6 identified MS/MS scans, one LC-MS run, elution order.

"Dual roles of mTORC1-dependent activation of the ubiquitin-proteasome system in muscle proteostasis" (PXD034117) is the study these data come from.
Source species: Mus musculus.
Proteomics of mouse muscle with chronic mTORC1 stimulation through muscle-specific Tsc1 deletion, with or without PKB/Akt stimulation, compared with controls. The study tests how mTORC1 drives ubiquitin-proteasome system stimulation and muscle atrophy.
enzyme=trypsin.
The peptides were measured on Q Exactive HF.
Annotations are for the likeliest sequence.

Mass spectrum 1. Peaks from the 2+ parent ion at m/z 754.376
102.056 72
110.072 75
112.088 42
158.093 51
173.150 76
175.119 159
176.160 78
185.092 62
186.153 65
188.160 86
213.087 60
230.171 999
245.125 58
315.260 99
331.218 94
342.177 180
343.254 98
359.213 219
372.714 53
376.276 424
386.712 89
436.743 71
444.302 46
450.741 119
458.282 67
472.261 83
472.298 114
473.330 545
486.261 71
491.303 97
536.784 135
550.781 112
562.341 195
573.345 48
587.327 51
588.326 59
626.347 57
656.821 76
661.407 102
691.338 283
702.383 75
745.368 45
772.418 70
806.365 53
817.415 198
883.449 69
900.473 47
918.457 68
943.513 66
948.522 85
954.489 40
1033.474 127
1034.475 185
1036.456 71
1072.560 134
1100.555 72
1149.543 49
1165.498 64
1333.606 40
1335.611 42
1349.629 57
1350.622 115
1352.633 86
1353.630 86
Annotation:
m/z 230.171: whole tag
m/z 691.338: y7+
m/z 817.415: b5+
m/z 342.177: y3-NH3+
m/z 175.119: y1+
m/z 472.298: b2+
m/z 315.260: a1+
m/z 343.254: b1+
m/z 702.383: b4+
m/z 102.056: imm. E
m/z 1036.456: y10+
m/z 918.457: b6+
m/z 1165.498: y11+
m/z 245.125: y2-NH3+
m/z 806.365: y8+
m/z 158.093: y1-NH3+
m/z 1149.543: b9+
m/z 573.345: b3+
m/z 444.302: a2+
m/z 745.368: parent-H2O++
m/z 112.088: imm. R-NH3
Putative peptide: (+229.16)-LETEDTSGSPSR (secure, 99%)
Calculated monoisotopic mass: 1506.7365 Da; Matched intensity: 39%; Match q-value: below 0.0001; Protein: Lamin-B2 (Lmnb2, P21619)
Probable second peptide in the scan: (+229.16)-QREEQAEPDGTEVADK(+229.16) (3+, m/z 754.06): y1+ 376.276, y2+ 491.303, y3+ 562.341, y4+ 661.407, b4+ 772.418, b5+ 900.473, y7+ 948.522, b7+ 1100.555

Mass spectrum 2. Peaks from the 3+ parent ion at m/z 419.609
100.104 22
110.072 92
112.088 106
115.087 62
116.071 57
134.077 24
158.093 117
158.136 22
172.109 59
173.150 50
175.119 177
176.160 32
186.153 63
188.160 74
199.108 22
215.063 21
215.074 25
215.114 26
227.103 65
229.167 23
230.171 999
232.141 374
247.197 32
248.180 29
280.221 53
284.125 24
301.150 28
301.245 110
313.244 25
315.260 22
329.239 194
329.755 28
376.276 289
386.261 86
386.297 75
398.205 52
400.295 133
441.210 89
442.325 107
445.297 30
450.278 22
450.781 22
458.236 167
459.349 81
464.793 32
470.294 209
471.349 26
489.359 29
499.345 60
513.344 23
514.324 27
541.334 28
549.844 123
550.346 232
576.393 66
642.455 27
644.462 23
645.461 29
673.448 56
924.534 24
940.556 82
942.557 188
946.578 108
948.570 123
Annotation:
m/z 230.171: whole tag
m/z 376.276: y1+
m/z 470.294: b2-NH3+
m/z 112.088: imm. R-NH3
m/z 576.393: y3+
m/z 673.448: y4+
m/z 489.359: y2+
m/z 471.349: y2-H2O+
Putative peptide: (+229.16)-TRPPSLK(+229.16) (probable, 90%)
Calculated monoisotopic mass: 1255.8018 Da; Matched intensity: 31%; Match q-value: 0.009; Protein: Transforming acidic coiled-coil-containing protein 2 (Tacc2, Q9JJG0)

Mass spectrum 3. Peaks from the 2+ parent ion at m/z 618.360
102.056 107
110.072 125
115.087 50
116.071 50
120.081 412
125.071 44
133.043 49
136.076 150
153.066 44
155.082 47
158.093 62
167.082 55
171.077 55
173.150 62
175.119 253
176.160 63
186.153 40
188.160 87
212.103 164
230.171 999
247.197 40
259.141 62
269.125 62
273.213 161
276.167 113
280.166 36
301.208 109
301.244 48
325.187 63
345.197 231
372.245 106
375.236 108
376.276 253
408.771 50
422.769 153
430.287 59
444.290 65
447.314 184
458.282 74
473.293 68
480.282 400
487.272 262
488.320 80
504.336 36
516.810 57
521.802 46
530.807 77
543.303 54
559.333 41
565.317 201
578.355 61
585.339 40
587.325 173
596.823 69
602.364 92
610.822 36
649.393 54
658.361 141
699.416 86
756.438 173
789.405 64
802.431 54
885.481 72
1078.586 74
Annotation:
m/z 230.171: whole tag
m/z 376.276: y1+
m/z 345.197: b1+
m/z 447.314: y2+
m/z 587.325: b3+
m/z 658.361: b4+
m/z 102.056: imm. E
m/z 458.282: b2+
m/z 789.405: b5+
m/z 578.355: y3+
m/z 430.287: a2+
m/z 649.393: y4+
m/z 559.333: a3+
Putative peptide: (+229.16)-DLEAMAK(+229.16) (secure, 99%)
Calculated monoisotopic mass: 1234.6997 Da; Matched intensity: 33%; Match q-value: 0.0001; Protein: Surfeit locus protein 1 (Surf1, P09925)

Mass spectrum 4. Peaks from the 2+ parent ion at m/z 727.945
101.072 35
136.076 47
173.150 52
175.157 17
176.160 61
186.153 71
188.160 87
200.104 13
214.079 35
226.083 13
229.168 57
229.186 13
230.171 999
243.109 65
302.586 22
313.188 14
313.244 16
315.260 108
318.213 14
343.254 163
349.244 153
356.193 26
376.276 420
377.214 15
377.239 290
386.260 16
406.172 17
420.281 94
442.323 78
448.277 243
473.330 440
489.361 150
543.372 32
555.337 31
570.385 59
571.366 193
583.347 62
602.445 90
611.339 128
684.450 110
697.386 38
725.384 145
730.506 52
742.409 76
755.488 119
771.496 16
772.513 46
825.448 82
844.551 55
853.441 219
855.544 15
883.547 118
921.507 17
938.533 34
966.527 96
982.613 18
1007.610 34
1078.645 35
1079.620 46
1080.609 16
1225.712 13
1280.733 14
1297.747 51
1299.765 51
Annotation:
m/z 230.171: whole tag
m/z 376.276: y1+
m/z 377.239: b1+
m/z 448.277: b2+
m/z 853.441: b5+
m/z 349.244: a1+
m/z 489.361: y2+
m/z 725.384: b4+
m/z 611.339: b3+
m/z 966.527: b6+
m/z 420.281: a2+
m/z 602.445: y3+
m/z 825.448: a5+
m/z 583.347: a3+
m/z 844.551: y5+
m/z 730.506: y4+
m/z 136.076: imm. Y
m/z 1079.620: b7+
m/z 697.386: a4+
m/z 1078.645: y7+
m/z 101.072: imm. Q
m/z 938.533: a6+
m/z 1007.610: y6+
m/z 356.193: NQL internal
m/z 406.172: YNQ internal
Putative peptide: (+229.16)-FAYNQLIK(+229.16) (secure, 99%)
Calculated monoisotopic mass: 1453.8699 Da; Matched intensity: 60%; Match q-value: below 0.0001; Protein: Collagen alpha-2(VI) chain (Col6a2, Q02788)
Probable second peptide in the scan: (+229.16)-LVEIAQVPK(+229.16) (2+, m/z 727.97): b2+ 442.323, y2+ 473.330, b3+ 571.366, b4+ 684.450, b5+ 755.488, y5+ 771.496, b6+ 883.547, b7+ 982.613

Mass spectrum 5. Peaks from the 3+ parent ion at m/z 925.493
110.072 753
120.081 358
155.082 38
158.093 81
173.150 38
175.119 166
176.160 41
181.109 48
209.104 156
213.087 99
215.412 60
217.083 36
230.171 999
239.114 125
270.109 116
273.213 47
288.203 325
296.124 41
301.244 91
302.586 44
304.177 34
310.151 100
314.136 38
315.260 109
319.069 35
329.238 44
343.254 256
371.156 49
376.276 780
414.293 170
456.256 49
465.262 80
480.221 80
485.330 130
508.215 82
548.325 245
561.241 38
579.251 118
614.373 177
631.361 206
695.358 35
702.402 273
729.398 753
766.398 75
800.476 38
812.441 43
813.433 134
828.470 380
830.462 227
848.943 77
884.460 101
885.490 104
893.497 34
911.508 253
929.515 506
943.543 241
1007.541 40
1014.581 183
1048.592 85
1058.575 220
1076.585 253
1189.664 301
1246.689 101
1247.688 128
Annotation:
m/z 230.171: whole tag
m/z 376.276: y1+
m/z 729.398: b5+
m/z 110.072: imm. H
m/z 929.515: b7+
m/z 828.470: b6+
m/z 120.081: imm. F
m/z 1189.664: b9+
m/z 702.402: y5-CH4SO+
m/z 343.254: b1+
m/z 1076.585: b8+
m/z 911.508: b7-H2O+
m/z 548.325: y3+
m/z 943.543: y7-CH4SO+
m/z 830.462: y6-CH4SO+
m/z 1058.575: b8-H2O+
m/z 631.361: y4-CH4SO+
m/z 1014.581: y8-CH4SO+
m/z 614.373: b4+
m/z 414.293: b2+
m/z 209.104: HA internal
m/z 485.330: b3+
m/z 1247.688: b10+ iso1
m/z 239.114: TH internal
m/z 270.109: GPD internal
m/z 315.260: a1+
m/z 884.460: b15++
m/z 1246.689: b10+
m/z 310.151: THA internal
m/z 213.087: PD internal
m/z 1048.592: a8+
m/z 848.943: b14++
m/z 766.398: y5+
m/z 371.156: GPDT internal
m/z 181.109: HA-CO internal
m/z 296.124: PDT-H2O internal
m/z 1007.541: y7+
m/z 155.082: GP internal
m/z 314.136: PDT internal
m/z 800.476: a6+
m/z 217.083: DT internal
m/z 695.358: y4+
Putative peptide: (+229.16)-LAAEDVTFIGPDTHAIQAM(+15.99)GDK(+229.16) (secure, 99%)
Calculated monoisotopic mass: 2773.4362 Da; Matched intensity: 84%; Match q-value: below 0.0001; Protein: Propionyl-CoA carboxylase alpha chain, mitochondrial (Pcca, Q91ZA3)

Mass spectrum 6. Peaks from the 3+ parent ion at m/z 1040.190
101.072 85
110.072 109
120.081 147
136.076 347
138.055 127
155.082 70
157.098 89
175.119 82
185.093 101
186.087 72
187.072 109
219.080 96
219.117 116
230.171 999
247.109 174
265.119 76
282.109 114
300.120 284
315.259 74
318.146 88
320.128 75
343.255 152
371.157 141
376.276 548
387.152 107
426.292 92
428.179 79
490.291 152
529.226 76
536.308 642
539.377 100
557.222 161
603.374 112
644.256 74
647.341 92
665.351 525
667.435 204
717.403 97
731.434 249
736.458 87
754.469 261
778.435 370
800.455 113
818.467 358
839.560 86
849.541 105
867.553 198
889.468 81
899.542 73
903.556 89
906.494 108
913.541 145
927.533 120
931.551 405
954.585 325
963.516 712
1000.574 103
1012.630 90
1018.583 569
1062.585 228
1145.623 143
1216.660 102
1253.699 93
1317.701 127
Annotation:
m/z 230.171: whole tag
m/z 963.516: y6+
m/z 536.308: y2+
m/z 1018.583: b7+
m/z 376.276: y1+
m/z 665.351: y3+
m/z 931.551: b6+
m/z 778.435: y4+
m/z 818.467: b5+
m/z 136.076: imm. Y
m/z 954.585: b7-CH4SO+
m/z 300.120: PSD internal
m/z 754.469: b5-CH4SO+
m/z 731.434: b4+
m/z 1062.585: y7+
m/z 667.435: b4-CH4SO+
m/z 867.553: b6-CH4SO+
m/z 247.109: YT-H2O internal
m/z 557.222: PSDAGE internal
m/z 490.291: b2+
m/z 343.255: b1+
m/z 913.541: b6-H2O+
m/z 1145.623: y8-CH4SO+
m/z 371.157: PSDA internal
m/z 1317.701: b10+
m/z 282.109: PSD-H2O internal
m/z 800.455: b5-H2O+
m/z 603.374: b3+
m/z 187.072: DA internal
m/z 906.494: y5+
m/z 387.152: SPSD internal
m/z 1000.574: b7-H2O+
m/z 1216.660: y9-CH4SO+
m/z 185.093: SP internal
m/z 539.377: b3-CH4SO+
m/z 219.080: AM(+15.99) internal
m/z 1253.699: b10-CH4SO+
m/z 647.341: y3-H2O+
m/z 426.292: b2-CH4SO+
m/z 903.556: a6+
m/z 157.098: VG internal
m/z 318.146: AM(+15.99)V internal
m/z 101.072: imm. Q
m/z 889.468: y5-NH3+
m/z 428.179: PSDAG internal
m/z 265.119: YT internal
m/z 320.128: TAM(+15.99) internal
m/z 315.259: a1+
m/z 186.087: GQ internal
Putative peptide: (+229.16)-LM(+15.99)LQSISPSDAGEYTAM(+15.99)VGQLEC(+57.02)K(+229.16) (secure, 99%)
Calculated monoisotopic mass: 3117.5438 Da; Matched intensity: 88%; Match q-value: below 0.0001; Protein: Titin (Ttn, A2ASS6)